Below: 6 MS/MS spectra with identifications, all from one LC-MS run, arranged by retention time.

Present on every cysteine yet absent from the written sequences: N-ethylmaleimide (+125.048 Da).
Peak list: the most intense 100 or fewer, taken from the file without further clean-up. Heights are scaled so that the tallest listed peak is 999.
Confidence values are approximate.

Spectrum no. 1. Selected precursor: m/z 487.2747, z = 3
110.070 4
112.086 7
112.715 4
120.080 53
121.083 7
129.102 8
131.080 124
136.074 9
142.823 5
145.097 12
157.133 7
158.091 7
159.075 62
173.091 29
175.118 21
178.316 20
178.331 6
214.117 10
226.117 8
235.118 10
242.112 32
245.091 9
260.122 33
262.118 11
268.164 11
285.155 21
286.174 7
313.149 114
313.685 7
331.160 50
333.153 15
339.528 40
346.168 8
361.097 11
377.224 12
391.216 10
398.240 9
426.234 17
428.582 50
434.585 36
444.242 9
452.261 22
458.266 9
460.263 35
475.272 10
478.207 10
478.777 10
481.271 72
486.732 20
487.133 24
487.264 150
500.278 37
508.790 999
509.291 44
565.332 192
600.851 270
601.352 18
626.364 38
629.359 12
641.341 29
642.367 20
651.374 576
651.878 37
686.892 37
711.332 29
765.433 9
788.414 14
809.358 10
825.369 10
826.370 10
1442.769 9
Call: SATAIPHRPSPLGR
Estimated confidence: high
Modifications: none | Molecular formula: C63H106N22O18
Peak labels: 110.070 -> imm. H, 112.086 -> imm. R-NH3, 131.080 -> a2+, 145.097 -> int(AT-CO), 158.091 -> y1-NH3+, 159.075 -> b2+, 173.091 -> int(AT), 175.118 -> y1+, 235.118 -> int(PH), 242.112 -> b3-H2O+, 260.122 -> b3+, 268.164 -> int(PLG), 286.174 -> int(TAI), 313.149 -> b4-H2O+, 313.685 -> y6++, 331.160 -> b4+, 391.216 -> int(PHR), 426.234 -> b5-H2O+, 434.585 -> y12+++, 444.242 -> b5+, 458.266 -> y13+++, 460.263 -> y8++, 481.271 -> parent-H2O+++, 500.278 -> y9-NH3++, 508.790 -> y9++, 509.291 -> y9++ isotope, 565.332 -> y10++, 600.851 -> y11++, 601.352 -> y11++ isotope, 626.364 -> y6+, 642.367 -> y12-H2O++, 651.374 -> y12++, 651.878 -> y12++ isotope, 686.892 -> y13++, 765.433 -> y7-NH3+

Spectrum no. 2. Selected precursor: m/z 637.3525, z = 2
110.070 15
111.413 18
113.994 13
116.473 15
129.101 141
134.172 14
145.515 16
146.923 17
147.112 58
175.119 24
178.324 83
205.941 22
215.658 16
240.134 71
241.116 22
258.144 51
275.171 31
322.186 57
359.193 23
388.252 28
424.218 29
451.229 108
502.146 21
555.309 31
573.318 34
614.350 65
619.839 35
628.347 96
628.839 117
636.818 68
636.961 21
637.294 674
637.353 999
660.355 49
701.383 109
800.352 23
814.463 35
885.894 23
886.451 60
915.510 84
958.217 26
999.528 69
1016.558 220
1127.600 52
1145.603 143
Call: KETTLSPELQK
Estimated confidence: high
Modifications: none | Molecular formula: C55H96N14O20
Peak labels: 129.101 -> y1-H2O+, 147.112 -> y1+, 240.134 -> b2-H2O+, 241.116 -> b2-NH3+, 258.144 -> b2+, 275.171 -> y2+, 359.193 -> b3+, 388.252 -> y3+, 555.309 -> b5-H2O+, 573.318 -> b5+, 614.350 -> y5+, 628.347 -> parent-H2O++, 628.839 -> parent-NH3++, 637.353 -> parent++, 660.355 -> b6+, 701.383 -> y6+, 814.463 -> y7+, 886.451 -> b8+, 915.510 -> y8+, 999.528 -> b9+, 1016.558 -> y9+, 1127.600 -> b10+, 1145.603 -> y10+

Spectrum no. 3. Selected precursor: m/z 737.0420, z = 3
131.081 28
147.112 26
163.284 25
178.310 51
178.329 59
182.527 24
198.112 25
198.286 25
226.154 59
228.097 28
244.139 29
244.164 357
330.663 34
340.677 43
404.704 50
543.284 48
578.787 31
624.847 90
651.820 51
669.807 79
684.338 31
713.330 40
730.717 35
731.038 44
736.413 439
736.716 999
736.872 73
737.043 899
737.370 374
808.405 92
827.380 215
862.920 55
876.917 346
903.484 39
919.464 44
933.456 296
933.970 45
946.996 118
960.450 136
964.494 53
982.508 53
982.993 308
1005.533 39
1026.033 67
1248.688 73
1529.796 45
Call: GTSASTVRPMSVAGVAGHEAAPR
Estimated confidence: fairly high
Modifications: none | Molecular formula: C91H153N31O31S
Peak labels: 131.081 -> a2+, 228.097 -> b3-H2O+, 340.677 -> y6++, 404.704 -> y8++, 543.284 -> y5+, 578.787 -> b12-H2O++, 651.820 -> b14++, 731.038 -> parent-H2O+++, 737.043 -> parent+++, 808.405 -> y8+, 903.484 -> y18++, 933.970 -> b20++, 946.996 -> y19++, 964.494 -> y10+, 982.508 -> y20++, 1026.033 -> y21++, 1529.796 -> b17+

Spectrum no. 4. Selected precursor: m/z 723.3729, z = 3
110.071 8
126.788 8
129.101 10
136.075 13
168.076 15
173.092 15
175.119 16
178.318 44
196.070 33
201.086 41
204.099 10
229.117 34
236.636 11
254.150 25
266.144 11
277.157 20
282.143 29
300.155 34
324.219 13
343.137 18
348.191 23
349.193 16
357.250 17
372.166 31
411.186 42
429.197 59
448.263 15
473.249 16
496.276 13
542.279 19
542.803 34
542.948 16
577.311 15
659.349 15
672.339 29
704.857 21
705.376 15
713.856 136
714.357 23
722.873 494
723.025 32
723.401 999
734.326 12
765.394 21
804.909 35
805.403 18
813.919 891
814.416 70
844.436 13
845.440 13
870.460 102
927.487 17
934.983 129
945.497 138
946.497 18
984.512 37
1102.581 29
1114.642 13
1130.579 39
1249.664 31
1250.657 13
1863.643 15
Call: EAVEIPSVSGDASYRPHVVR
Estimated confidence: fairly high
Modifications: none | Molecular formula: C94H150N28O31
Peak labels: 110.071 -> imm. H, 136.075 -> imm. Y, 173.092 -> a2+, 175.119 -> y1+, 201.086 -> b2+, 229.117 -> int(VE), 282.143 -> b3-H2O+, 300.155 -> b3+, 411.186 -> b4-H2O+, 429.197 -> b4+, 542.279 -> b5+, 542.803 -> y9++, 672.339 -> y12++, 765.394 -> y14++, 804.909 -> y15-H2O++, 805.403 -> y15-H2O++ isotope, 813.919 -> y15++, 814.416 -> y15++ isotope, 870.460 -> y16++, 934.983 -> y17++, 984.512 -> y18++

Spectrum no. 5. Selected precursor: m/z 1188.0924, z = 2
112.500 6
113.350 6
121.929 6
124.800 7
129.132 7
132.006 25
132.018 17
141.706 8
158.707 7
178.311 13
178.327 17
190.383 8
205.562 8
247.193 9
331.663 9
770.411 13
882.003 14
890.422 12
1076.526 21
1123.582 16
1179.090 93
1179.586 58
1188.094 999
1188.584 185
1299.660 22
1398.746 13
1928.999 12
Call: EGVQTVRPFAVDVSGGVETNGEK
Estimated confidence: fairly high
Modifications: none | Molecular formula: C101H163N29O37
Peak labels: 770.411 -> b7+, 890.422 -> y9+, 1076.526 -> y11+, 1123.582 -> y22++, 1179.090 -> parent-H2O++, 1179.586 -> parent-H2O++ isotope, 1188.094 -> parent++, 1299.660 -> b12+, 1398.746 -> b13+, 1928.999 -> b19+

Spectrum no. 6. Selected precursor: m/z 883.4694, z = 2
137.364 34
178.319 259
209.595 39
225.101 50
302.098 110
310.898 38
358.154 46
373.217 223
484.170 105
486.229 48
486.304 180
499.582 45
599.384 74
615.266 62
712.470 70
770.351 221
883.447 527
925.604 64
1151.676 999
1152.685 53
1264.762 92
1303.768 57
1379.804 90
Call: EAGEDLPENVLLLPTR
Estimated confidence: fairly high
Modifications: none | Molecular formula: C77H128N20O27
Peak labels: 302.098 -> int(GED), 373.217 -> y3+, 484.170 -> b5-H2O+, 486.304 -> y4+, 599.384 -> y5+, 615.266 -> b6+, 712.470 -> y6+, 1151.676 -> y10+, 1152.685 -> y10+ isotope, 1264.762 -> y11+, 1379.804 -> y12+

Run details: Organisms in this study: Yarrowia lipolytica and Rhodotorula toruloides. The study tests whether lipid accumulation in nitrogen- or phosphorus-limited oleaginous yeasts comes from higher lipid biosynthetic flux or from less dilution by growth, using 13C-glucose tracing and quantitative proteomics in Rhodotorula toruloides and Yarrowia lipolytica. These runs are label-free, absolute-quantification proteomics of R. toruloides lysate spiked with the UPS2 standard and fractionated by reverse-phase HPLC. Cleaved with trypsin. Fragmentation technique: HCD.